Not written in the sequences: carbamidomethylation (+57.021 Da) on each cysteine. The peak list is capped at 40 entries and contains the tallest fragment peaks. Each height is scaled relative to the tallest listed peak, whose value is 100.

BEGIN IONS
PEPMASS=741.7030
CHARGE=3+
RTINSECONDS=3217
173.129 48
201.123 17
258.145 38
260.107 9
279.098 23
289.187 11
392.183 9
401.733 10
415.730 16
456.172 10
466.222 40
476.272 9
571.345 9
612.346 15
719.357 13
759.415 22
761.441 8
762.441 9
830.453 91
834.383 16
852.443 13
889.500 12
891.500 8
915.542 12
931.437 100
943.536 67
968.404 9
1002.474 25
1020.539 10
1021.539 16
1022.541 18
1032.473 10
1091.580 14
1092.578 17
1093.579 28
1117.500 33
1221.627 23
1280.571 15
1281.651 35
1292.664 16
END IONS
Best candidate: DLRQVFAIYDAPDQDTVEK, very strong
PTMs: none; Backbone bonds with an ion: 10 of 18; Species: Synechocystis sp.; Observed mass: 2222.087 Da
Fragment ions: 931.437 [y(8)], 830.453 [b(7)], 943.536 [b(8)], 466.222 [y(8)++], 258.145 [y(2)-H2O], 1117.500 [y(10)], 1002.474 [y(9)], 1221.627 [b(10)], 279.098 [internal-YD], 759.415 [b(6)], 201.123 [a(2)], 1292.664 [b(11)], 834.383 [y(7)], 415.730 [b(7)++], 612.346 [b(5)], 1280.571 [y(11)], 719.357 [y(6)], 915.542 [a(8)], 456.172 [internal-PDQD], 476.272 [y(4)], 392.183 [internal-IYD]

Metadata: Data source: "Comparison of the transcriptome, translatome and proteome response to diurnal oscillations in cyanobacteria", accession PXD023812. The biological source of the sample is Synechocystis sp. PCC 6803 substr. GT-I. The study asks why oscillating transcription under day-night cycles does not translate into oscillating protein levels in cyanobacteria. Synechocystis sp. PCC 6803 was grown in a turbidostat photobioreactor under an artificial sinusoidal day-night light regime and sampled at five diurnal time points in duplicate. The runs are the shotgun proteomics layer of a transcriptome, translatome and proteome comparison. Conditions of this sample: strain: PCC 6803 substrain GT-I; material: cells; medium: BG-11; setting: turbidostat photobioreactor, artificial day-night light regime, 7% CO2. The digesting enzyme was trypsin. Measured on Q Exactive HF (HCD).